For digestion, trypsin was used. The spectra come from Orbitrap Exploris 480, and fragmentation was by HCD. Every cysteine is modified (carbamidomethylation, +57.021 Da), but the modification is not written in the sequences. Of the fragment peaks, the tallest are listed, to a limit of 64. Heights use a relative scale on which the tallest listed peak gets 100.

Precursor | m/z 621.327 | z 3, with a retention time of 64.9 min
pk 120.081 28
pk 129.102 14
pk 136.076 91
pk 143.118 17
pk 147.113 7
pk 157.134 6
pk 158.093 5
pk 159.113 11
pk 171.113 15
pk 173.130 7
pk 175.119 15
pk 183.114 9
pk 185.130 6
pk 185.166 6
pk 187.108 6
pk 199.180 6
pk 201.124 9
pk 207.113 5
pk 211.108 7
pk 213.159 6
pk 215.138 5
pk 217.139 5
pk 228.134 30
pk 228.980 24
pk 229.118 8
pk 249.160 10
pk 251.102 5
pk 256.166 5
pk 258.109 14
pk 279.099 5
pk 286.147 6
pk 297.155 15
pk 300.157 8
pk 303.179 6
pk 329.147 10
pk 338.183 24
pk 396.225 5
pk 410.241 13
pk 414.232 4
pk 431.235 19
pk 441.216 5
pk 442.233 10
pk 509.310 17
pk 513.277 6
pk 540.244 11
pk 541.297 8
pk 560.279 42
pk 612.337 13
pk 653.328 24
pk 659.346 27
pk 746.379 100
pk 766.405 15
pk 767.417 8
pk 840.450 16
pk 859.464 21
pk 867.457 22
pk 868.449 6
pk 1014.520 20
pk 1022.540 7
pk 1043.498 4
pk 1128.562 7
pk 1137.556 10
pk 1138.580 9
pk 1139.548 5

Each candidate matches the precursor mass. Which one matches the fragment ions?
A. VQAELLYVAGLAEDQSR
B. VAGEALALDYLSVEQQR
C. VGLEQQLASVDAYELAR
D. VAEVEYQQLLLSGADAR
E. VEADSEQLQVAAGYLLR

B fits best.

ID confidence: near certain
Assignments: 136.076 immonium Y; 143.118 a2; 157.134 AL-CO internal; 158.093 y1-NH3; 159.113 SV-CO internal; 171.113 b2; 173.130 LS-CO internal; 175.119 y1; 183.114 LS-H2O internal; 185.130 AL internal; 187.108 SV internal; 201.124 LS internal; 228.134 b3; 229.118 LD internal; 251.102 DY-CO internal; 256.166 ALA internal; 258.109 EQ internal; 279.099 DY internal; 286.147 y2-NH3; 300.157 ALD internal; 303.179 y2; 329.147 AGEA internal; 431.235 y3; 541.297 b6; 560.279 y4; 612.337 b7; 659.346 y5; 746.379 y6; 840.450 b9; 859.464 y7; 1022.540 y8; 1137.556 y9